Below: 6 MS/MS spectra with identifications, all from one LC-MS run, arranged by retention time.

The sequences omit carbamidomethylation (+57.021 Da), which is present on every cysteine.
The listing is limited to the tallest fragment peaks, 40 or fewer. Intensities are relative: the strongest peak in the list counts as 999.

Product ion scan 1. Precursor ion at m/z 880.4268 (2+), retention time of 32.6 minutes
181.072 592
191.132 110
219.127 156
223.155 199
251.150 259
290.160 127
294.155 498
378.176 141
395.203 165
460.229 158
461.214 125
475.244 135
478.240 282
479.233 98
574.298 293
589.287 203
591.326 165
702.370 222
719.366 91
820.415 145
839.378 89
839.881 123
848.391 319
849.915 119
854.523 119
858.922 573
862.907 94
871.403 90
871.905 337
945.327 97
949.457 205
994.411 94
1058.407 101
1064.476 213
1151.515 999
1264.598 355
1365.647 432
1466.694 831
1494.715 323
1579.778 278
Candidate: [+43.0058]-HITTISDETSEQVTR, probability 99%
PTMs: carbamylation on the N-terminus | Theoretical neutral mass: 1758.8384 Da | Precursor mass error: +0.4 ppm | Protein's organism: Homo sapiens | Order not fixed by the main ion series: S10-R15
Annotated peaks:
1151.515	y10
1466.694	y13
181.072	b1
294.155	b2
1365.647	y12
1264.598	y11
871.905	parent-17(2+)
478.240	b4-18
1579.778	y14
1064.476	y9
949.457	y8
395.203	b3
591.326	b5-18
820.415	y7
719.366	y6

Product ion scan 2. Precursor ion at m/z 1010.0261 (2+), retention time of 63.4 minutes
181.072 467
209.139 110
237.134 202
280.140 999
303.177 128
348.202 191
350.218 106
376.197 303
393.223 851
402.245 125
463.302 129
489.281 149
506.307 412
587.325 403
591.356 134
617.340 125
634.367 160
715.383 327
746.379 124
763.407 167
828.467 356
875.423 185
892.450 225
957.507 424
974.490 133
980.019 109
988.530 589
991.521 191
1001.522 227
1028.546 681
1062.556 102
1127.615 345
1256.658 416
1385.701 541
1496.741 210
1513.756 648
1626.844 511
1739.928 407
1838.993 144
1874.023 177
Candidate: [+43.0058]-HVLLQEEVAELQGQVQR, probability 99%
PTMs: carbamylation on the N-terminus | Theoretical neutral mass: 2018.0545 Da | Precursor mass error: -8.3 ppm | Protein's organism: Homo sapiens | Order not fixed by the main ion series: G13-Q14, Q16-R17
Annotated peaks:
280.140	b2
393.223	b3
1028.546	y9
1513.756	y13
1385.701	y12
1626.844	y14
181.072	b1
957.507	y8
1256.658	y11
506.307	b4
1739.928	y15
587.325	y5
828.467	y7
1127.615	y10
715.383	y6
1001.522	parent-17(2+)
892.450	b7
1496.741	y13-17
991.521	b8
875.423	b7-17
763.407	b6
634.367	b5
1838.993	y16
974.490	b8-17
303.177	y2
402.245	y3
617.340	b5-17
746.379	b6-17
1062.556	b9

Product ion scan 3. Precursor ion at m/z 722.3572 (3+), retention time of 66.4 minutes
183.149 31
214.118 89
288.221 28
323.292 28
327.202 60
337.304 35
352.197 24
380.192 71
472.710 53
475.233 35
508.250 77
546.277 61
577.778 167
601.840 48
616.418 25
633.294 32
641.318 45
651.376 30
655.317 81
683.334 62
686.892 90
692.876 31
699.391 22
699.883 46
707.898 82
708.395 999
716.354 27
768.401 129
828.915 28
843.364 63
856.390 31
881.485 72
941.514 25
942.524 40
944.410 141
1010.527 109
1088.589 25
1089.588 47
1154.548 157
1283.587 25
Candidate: [+43.0058]-SLHQFLLEPITCHAWNR, probability 99%
PTMs: carbamylation on the N-terminus | Theoretical neutral mass: 2164.0636 Da | Precursor mass error: -6.4 ppm | Protein's organism: Homo sapiens | Order not fixed by the main ion series: S1-L2, H3-Q4, F5-L7, P9-I10, A14-R17
Annotated peaks:
577.778	y9(2+)
1154.548	y9
944.410	y7
843.364	y6
683.334	y5
546.277	y4
472.710	y7(2+)
641.318	y15(3+)
633.294	y10-18(2+)
828.915	y13(2+)
716.354	parent-18(3+)
1283.587	y10

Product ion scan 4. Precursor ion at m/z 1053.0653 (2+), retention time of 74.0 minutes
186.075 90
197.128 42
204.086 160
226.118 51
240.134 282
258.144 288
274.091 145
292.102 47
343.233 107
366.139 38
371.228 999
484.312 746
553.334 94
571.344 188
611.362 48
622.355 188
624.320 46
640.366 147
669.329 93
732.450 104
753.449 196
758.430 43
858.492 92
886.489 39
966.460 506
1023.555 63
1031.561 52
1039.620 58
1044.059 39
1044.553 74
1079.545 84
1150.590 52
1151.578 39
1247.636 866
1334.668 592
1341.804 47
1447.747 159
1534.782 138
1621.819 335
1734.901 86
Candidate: [+43.0058]-TLLISSLSPALPAEHLEDR, probability 99%
PTMs: carbamylation on the N-terminus | Theoretical neutral mass: 2104.1164 Da | Precursor mass error: -0.2 ppm | Protein's organism: Homo sapiens | Order not fixed by the main ion series: T1-L2, P12-E14, H15-R19
Annotated peaks:
371.228	b3
1247.636	y11
484.312	b4
1334.668	y12
966.460	y8
1621.819	y15
258.144	b2
240.134	b2-18
753.449	b7-18
571.344	b5
1447.747	y13
640.366	b6-18
1534.782	y14
343.233	a3
553.334	b5-18
669.329	y5
858.492	b8
1734.901	y16
1079.545	y9
1044.553	parent-17(2+)
1150.590	y10
624.320	y11(2+)
1044.059	parent-18(2+)

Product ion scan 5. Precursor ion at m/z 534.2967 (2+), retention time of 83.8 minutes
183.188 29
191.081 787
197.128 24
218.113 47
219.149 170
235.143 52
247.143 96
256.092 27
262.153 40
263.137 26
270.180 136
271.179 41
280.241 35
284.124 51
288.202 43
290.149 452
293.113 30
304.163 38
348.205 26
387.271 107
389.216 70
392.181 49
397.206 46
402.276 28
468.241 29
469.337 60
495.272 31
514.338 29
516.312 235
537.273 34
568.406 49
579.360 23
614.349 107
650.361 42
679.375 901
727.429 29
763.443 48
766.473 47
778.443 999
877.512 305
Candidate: [+43.0058]-FVVYEVLR, probability 99%
PTMs: carbamylation on the N-terminus | Theoretical neutral mass: 1066.5811 Da | Precursor mass error: -2.1 ppm | Protein's organism: Homo sapiens | Order not fixed by the main ion series: L7-R8
Annotated peaks:
778.443	y6
679.375	y5
191.081	b1
290.149	b2
877.512	y7
516.312	y4
387.271	y3
389.216	b3
235.143	VY-28 internal
392.181	VYE internal
288.202	y2
271.179	y2-17
262.153	a2
293.113	YE internal
263.137	VY internal

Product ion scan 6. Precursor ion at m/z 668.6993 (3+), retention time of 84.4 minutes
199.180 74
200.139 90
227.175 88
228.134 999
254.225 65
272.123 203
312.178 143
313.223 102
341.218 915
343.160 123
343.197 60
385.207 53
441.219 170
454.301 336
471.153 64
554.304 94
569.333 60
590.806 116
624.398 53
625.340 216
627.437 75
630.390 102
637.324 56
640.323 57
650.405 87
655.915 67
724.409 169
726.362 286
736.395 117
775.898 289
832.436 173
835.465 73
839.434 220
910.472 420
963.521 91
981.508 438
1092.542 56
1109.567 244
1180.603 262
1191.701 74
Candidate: [+43.0058]-ALLLVGDVAQAADVAIEHR, probability 99%
PTMs: carbamylation on the N-terminus | Theoretical neutral mass: 2003.0800 Da | Precursor mass error: -2.0 ppm | Protein's organism: Homo sapiens | Order not fixed by the main ion series: A1-L2, G6-V8, H18-R19
Annotated peaks:
228.134	b2
341.218	b3
981.508	y9
910.472	y8
454.301	b4
775.898	y15(2+)
726.362	y14(2+)
1180.603	y11
1109.567	y10
839.434	y7
625.340	y5
272.123	VGD internal
832.436	y16(2+)
441.219	y3
724.409	y6
312.178	y2
343.160	GDVA internal
590.806	y11(2+)
313.223	a3
554.304	y4
200.139	a2
227.175	LL internal
199.180	LL-28 internal
1092.542	y10-17
385.207	LVGD internal

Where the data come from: Source organism: Homo sapiens. The sample: strain: BT-474; material: cultured breast cancer cells; extract: full proteome, hydrophilic strong anion exchange fractionation; fraction: 12. The digestion used trypsin. These are HCD spectra.